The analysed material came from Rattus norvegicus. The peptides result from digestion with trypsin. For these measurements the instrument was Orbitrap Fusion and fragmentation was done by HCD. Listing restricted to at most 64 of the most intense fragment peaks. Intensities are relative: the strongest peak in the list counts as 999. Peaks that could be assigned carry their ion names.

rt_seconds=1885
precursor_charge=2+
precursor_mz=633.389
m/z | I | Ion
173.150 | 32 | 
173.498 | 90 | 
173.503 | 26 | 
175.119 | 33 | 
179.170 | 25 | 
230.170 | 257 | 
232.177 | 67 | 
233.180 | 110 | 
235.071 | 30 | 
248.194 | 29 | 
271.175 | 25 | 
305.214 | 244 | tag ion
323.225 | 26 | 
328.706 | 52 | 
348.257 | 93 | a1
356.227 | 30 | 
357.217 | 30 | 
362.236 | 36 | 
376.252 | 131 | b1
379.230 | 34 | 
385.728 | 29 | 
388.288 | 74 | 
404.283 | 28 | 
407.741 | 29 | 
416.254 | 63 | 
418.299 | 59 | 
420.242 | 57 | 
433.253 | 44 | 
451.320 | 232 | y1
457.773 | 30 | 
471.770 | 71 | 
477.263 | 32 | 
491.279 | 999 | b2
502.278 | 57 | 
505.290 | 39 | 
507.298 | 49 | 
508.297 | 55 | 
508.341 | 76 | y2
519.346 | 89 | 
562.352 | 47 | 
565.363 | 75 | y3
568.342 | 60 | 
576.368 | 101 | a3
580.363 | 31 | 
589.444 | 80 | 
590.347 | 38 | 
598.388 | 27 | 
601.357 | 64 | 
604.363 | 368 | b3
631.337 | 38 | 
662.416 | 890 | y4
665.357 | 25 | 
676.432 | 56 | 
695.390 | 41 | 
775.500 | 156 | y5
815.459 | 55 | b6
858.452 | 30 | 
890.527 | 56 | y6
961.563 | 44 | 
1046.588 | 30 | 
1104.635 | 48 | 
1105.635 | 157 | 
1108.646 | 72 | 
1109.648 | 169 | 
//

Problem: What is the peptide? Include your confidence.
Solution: [TMTpro]-ADIPGGK[TMTpro] [99%]

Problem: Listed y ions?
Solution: y1, y2, y3, y4, y5 and y6.

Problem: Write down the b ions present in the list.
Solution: b1, b2, b3 and b6.